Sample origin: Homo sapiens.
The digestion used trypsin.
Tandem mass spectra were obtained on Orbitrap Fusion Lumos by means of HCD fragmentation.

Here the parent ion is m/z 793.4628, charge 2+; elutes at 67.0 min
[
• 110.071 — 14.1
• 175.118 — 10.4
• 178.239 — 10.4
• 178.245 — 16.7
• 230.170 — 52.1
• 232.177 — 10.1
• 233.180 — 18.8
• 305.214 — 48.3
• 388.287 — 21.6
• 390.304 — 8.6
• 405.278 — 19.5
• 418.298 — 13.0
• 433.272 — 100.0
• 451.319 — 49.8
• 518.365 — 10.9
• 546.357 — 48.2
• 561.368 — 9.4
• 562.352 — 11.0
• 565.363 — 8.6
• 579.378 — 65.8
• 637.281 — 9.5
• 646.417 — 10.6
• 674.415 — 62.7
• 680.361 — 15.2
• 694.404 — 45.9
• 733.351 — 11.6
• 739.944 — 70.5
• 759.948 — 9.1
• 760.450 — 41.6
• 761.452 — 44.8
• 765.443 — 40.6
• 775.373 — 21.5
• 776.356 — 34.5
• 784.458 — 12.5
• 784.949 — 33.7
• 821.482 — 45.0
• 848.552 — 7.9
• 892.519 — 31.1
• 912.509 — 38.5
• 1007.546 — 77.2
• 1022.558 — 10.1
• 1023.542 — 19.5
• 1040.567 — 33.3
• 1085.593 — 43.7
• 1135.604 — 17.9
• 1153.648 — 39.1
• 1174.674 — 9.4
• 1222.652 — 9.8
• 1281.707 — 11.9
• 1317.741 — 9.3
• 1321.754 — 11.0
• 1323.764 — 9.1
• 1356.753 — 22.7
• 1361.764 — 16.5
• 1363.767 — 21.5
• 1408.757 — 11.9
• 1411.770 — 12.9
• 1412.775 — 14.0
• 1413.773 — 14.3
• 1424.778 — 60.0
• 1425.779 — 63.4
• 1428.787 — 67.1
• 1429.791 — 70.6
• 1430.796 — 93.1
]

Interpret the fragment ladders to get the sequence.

The precursor's neutral mass is 1584.911 Da, given m/z 793.4628 and charge 2+.

y series, C-terminal end first, starting from the mass of water plus a proton (19.018):
y1 451.319: +432.301 = K(+304.21)
y2 579.378: +128.059 = Q
y3 694.404: +115.026 = D
y4 765.443: +71.039 = A
y5 912.509: +147.066 = F
y6 1040.567: +128.058 = Q
y7 1153.648: +113.081 = L/I
The gap from the last y ion to the whole peptide (MH+) is 432.27, which corresponds to Q with the terminal +304.21

Reading the b ions from the N-terminus, with a proton (1.007) as the start:
b1 433.272: +432.265 = Q with the terminal +304.21
b2 546.357: +113.085 = L/I
b3 674.415: +128.058 = Q
b4 821.482: +147.067 = F
b5 892.519: +71.037 = A
b6 1007.546: +115.027 = D
b7 1135.604: +128.058 = Q
Gap between the last b ion and the whole peptide (MH+, less water): 432.30 = K(+304.21)

Matched peptide: (+304.21)-QIQFADQK(+304.21). Calculated mass: 1584.912 Da. These steps cannot tell L from I.

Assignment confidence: confident
Peak assignments: y1 451.319, y2 579.378, y3 694.404, y4 765.443, y5 912.509, y6 1040.567, y7 1153.648, b1 433.272, b2 546.357, b3 674.415, b4 821.482, b5 892.519, b6 1007.546, b7 1135.604, y2-H2O 561.368, y2-NH3 562.352, y6-H2O 1022.558, y6-NH3 1023.542, a1 405.278, a2 518.365, a3 646.417, parent-H2O++ 784.458, parent-NH3++ 784.949, cleaved tag 305.214